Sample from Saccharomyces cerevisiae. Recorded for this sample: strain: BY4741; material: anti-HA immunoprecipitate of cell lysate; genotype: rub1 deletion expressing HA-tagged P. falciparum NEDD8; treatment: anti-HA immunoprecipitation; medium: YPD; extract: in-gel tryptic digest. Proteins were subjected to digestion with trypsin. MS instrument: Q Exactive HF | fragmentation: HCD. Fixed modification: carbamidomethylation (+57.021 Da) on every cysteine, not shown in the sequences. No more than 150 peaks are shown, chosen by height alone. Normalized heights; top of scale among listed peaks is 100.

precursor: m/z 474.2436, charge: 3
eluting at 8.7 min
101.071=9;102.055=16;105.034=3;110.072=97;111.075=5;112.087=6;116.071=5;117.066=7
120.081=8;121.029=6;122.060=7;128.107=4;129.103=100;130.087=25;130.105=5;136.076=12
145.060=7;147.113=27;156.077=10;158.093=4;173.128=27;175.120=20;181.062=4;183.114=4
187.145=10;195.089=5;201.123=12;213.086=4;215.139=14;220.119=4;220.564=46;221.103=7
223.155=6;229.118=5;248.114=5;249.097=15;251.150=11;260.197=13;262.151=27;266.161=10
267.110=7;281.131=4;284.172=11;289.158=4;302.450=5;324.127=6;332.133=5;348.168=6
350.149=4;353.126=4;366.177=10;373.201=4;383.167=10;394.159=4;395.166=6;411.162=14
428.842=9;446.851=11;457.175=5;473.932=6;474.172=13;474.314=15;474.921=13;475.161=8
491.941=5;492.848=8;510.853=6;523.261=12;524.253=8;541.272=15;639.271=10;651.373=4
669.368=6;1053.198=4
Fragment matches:
m/z 101.071: immonium Q
m/z 102.055: immonium E
m/z 110.072: immonium H
m/z 111.075: immonium H iso1
m/z 117.066: a2
m/z 129.103: y1-H2O
m/z 130.087: y1-NH3
m/z 130.105: y1-H2O iso1
m/z 145.060: b2
m/z 147.113: y1
m/z 266.161: y2-H2O
m/z 284.172: y2
m/z 366.177: internal HLD
m/z 383.167: a4
m/z 395.166: internal EQH
m/z 411.162: b4
m/z 523.261: y4-H2O
m/z 541.272: y4
m/z 639.271: b6
m/z 669.368: y5
Best match: SGEHLDLKEQHK, near certain, 99%
PTMs: none | Mass error: -1.2 ppm | Matched intensity: 46% | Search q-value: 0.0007 | Organism: Saccharomyces cerevisiae | Stretches of unproven order: S1-G2, E3-H4, L5-D6, E9-Q10